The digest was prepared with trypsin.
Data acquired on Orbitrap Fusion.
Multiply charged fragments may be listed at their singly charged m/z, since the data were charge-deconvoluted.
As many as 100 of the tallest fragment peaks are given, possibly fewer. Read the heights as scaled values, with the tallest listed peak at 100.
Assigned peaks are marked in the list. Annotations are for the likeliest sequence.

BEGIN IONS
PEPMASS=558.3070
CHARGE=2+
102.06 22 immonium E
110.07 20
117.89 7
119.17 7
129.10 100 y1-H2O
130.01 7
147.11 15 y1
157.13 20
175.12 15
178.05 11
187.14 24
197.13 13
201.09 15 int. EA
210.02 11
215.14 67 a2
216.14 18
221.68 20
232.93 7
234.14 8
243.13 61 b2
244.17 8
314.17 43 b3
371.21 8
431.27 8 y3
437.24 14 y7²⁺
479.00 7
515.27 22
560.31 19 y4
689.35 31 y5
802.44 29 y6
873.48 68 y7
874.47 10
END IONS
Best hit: IEALEEQRK (0.99)
Modifications: none
Formula: C47H82N14O17
Mass error: +1.1 ppm
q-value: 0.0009
Observed mass: 1114.599 Da
Residues whose order the peaks leave open: I1-E2, Q7-R8